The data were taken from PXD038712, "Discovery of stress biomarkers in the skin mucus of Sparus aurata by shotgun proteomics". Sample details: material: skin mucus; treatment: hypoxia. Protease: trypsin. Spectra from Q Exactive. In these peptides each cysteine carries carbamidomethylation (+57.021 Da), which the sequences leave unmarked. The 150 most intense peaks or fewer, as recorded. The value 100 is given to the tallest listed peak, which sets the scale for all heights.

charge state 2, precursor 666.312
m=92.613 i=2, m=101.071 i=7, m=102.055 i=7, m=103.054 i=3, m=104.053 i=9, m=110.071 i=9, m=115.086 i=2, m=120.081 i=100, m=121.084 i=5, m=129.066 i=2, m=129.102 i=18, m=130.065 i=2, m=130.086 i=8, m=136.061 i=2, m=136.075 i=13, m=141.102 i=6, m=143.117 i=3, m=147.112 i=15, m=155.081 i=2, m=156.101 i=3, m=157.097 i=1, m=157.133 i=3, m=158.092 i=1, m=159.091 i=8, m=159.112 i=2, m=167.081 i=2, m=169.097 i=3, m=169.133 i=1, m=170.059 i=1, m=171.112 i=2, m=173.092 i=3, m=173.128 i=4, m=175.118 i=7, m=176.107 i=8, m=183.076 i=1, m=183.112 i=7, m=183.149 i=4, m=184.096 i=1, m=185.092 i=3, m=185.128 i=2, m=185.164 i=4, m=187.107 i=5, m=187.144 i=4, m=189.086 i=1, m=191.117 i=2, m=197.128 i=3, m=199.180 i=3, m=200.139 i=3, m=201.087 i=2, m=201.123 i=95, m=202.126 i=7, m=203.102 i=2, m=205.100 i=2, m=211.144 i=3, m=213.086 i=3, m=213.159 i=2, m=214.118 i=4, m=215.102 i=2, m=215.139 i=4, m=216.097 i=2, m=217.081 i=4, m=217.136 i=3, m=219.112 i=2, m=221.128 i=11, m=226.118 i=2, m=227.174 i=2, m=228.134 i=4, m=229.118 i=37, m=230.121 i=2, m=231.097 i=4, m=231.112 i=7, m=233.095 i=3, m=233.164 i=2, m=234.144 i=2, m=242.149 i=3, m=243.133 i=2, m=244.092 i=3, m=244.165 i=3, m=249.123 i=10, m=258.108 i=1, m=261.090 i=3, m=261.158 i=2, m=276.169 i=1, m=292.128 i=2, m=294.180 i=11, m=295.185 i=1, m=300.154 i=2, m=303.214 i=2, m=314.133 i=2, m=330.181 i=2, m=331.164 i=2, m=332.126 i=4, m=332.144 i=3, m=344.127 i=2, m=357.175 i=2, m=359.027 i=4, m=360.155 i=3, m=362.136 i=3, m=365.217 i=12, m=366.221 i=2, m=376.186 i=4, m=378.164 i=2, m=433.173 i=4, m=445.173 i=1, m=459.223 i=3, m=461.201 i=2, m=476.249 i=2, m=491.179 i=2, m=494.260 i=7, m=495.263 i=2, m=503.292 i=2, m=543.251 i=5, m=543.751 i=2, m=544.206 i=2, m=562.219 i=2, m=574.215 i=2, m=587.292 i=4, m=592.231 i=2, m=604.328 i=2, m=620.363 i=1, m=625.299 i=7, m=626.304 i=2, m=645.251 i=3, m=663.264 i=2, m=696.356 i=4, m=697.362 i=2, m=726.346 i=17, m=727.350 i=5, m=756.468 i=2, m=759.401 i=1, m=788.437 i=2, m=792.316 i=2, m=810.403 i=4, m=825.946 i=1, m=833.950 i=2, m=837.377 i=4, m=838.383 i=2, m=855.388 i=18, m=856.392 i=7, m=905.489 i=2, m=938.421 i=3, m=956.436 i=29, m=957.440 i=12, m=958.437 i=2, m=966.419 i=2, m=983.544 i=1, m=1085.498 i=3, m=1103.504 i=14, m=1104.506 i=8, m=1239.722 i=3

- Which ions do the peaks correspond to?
  102.055 imm. E
104.053 imm. M
120.081 imm. F
121.084 imm. F iso1
129.102 y1-H2O
130.086 y1-NH3
147.112 y1
173.092 int. EA-CO
183.076 int. EA-H2O
191.117 int. AF-CO
201.087 int. EA
201.123 a2
202.126 a2 iso1
203.102 int. TE-CO
205.100 int. TM-CO
213.086 int. TE-H2O
219.112 int. AF
221.128 int. FT-CO
229.118 b2
230.121 b2 iso1
231.097 int. TE
231.112 int. FT-H2O
233.095 int. TM
233.164 int. LF-CO
249.123 int. FT
261.090 int. ME
261.158 int. LF
276.169 y2-H2O
294.180 y2
295.185 y2 iso1
314.133 int. TET-H2O
332.126 int. MEA
332.144 int. TET
344.127 int. ETM-H2O
360.155 int. FTE-H2O
362.136 int. ETM
365.217 y3
366.221 y3 iso1
376.186 b3
378.164 int. FTE
433.173 int. TMEA
459.223 b4-H2O
476.249 y4-H2O
491.179 int. ETME
494.260 y4
495.263 y4 iso1
543.251 y9-H2O++
543.751 y9-H2O++ iso1
625.299 y5
626.304 y5 iso1
726.346 y6
727.350 y6 iso1
837.377 y7-H2O
838.383 y7-H2O iso1
855.388 y7
856.392 y7 iso1
938.421 y8-H2O
956.436 y8
957.440 y8 iso1
958.437 y8 iso2
1085.498 y9-H2O
1103.504 y9
1104.506 y9 iso1

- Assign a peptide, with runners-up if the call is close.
  - DLFTETMEAFK 99%

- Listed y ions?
  y1, y2, y3, y4, y5, y6, y7, y8 and y9.

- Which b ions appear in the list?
  b2 and b3.

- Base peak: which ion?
  At m/z 120.081 the ion is imm. F, which denotes the immonium ion of phenylalanine.

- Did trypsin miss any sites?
  It has none.